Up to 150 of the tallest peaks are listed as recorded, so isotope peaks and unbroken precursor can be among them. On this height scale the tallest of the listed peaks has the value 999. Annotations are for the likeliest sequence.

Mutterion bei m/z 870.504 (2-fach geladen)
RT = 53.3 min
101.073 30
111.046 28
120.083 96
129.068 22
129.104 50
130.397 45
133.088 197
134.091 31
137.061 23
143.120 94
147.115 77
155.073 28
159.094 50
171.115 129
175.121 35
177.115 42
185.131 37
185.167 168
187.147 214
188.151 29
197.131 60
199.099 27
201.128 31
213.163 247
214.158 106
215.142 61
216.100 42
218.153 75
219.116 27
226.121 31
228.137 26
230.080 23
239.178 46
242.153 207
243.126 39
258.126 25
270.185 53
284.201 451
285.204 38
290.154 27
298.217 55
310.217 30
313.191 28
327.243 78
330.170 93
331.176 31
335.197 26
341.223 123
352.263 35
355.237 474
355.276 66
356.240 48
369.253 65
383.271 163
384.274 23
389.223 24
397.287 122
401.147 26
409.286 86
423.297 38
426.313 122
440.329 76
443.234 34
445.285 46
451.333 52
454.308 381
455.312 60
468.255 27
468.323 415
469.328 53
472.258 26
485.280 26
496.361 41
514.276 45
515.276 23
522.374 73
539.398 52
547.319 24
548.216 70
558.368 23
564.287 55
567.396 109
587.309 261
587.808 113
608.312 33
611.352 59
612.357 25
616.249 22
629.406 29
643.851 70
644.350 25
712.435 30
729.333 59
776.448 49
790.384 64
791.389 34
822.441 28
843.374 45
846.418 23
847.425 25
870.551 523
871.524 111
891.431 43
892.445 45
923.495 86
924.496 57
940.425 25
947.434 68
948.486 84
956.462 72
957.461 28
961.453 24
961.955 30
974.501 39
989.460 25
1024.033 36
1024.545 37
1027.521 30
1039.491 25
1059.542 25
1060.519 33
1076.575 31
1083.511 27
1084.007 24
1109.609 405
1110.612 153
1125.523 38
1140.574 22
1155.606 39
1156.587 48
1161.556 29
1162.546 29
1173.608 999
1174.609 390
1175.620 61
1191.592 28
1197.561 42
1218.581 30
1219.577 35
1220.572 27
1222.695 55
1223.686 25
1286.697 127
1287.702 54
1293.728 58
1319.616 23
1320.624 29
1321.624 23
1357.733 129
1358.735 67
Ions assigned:
147.12	y1 +K
218.15	y2 +A
445.29	y4 +NI
558.37	y5 +L
629.41	y6 +A
776.45	y7 +M[+15.9949]
948.49	y9 +GD
1173.61	y11 +PQ
587.31	y11(2+)
1286.70	y12 +L
643.85	y12(2+)
1357.73	y13 +A
213.16	b2 +LV
284.20	b3 +A
383.27	b4 +V
454.31	b5 +A
567.40	b6 +L
129.10	y1-H2O
201.13	y2-NH3
1109.61	y11-CH4SO
1155.61	y11-H2O
1156.59	y11-NH3
1222.70	y12-CH4SO
1293.73	y13-CH4SO
185.17	a2
355.28	a4
426.31	a5
539.40	a6
270.19	internal VAV
341.22	internal LNI
355.24	internal AVAL
616.25	internal PQGDM[+15.9949]A
101.07	imm. Q
285.20	b3 M+1
356.24	internal AVAL M+1
384.27	b4 M+1
455.31	b5 M+1
587.81	y11(2+) M+1
644.35	y12(2+) M+1
1110.61	y11-CH4SO M+1
1174.61	y11 M+1
1175.62	y11 M+2
1287.70	y12 M+1
1358.74	y13 M+1
Match: LVAVALPQGDM[+15.9949]ALNIAK - near certain
Modifications: oxidation on M11
Chemical formula: C77H134N20O23S
Calculated mass: 1738.9651 Da
Intensity explained: 51%
Backbone bonds with an ion: 12 of 16
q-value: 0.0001
Observed mass: 1738.993 Da
Residues the ladder does not order: L1-V2, P7-Q8, G9-D10, N14-I15
Further peaks fit a co-eluting peptide: QIAFAVVGDGEAETGPSMTSWHSTK (3+, m/z 869.42): b2 242.15, b3 313.19, y3 335.20, y4 472.26, y7 846.42, y10 1161.56, y11 1218.58, y12 1319.62

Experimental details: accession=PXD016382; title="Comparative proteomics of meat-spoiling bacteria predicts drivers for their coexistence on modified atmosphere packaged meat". Recorded for this sample: material: bacterial cells; medium: meat simulation medium; time: exponential growth phase. Digestion enzyme: trypsin. Data were collected with HCD fragmentation on Q Exactive HF-X.